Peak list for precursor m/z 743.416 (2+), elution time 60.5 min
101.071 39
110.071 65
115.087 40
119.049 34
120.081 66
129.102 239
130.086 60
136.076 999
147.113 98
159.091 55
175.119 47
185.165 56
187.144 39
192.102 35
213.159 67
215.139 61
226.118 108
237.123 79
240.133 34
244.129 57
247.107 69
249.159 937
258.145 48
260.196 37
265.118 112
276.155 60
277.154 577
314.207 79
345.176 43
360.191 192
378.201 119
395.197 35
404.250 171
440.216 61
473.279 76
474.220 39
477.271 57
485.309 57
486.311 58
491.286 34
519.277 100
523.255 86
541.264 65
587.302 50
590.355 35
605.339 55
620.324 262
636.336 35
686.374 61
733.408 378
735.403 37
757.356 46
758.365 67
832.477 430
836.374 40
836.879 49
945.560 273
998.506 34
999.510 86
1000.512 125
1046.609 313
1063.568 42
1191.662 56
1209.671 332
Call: YLYTLVITDKEK, high, 99%
Mods: none | Molecular formula: C70H112N14O21 | Calculated mass: 1484.8126 Da | Intensity explained: 84% | Bond coverage: 10 of 11 | Observed mass: 1484.817 Da | Residues the ladder does not order: Y1-L2
Labelled peaks: y1-H2O at 129.10; y1-NH3 at 130.09; immonium Y at 136.08; y1 at 147.11; internal LV-CO at 185.17; internal TL-CO at 187.14; internal LV at 213.16; internal TL at 215.14; internal YT-CO at 237.12; internal DK at 244.13; internal YT-H2O at 247.11; a2 at 249.16; y2-H2O at 258.15; internal YT at 265.12; y2 at 276.16; b2 at 277.15; internal TLV at 314.21; internal TDK at 345.18; internal LYT-H2O at 360.19; internal LYT at 378.20; y3 at 404.25; b3 at 440.22; y8++ at 473.28; internal TDKE at 474.22; internal YTLV at 477.27; internal LYTL at 491.29; y4 at 519.28; b4-H2O at 523.26; b4 at 541.26; y10++ at 605.34; y5 at 620.32; b5-H2O at 636.34; y6 at 733.41; b6-H2O at 735.40; y7 at 832.48; y8 at 945.56; y9 at 1046.61; y10-H2O at 1191.66; y10 at 1209.67

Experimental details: The specimen is from Homo sapiens. Sample conditions: strain: VCaP; material: prostate cancer cell line. Digestion protease: trypsin. Spectra were acquired by HCD fragmentation; the instrument was Q Exactive Plus.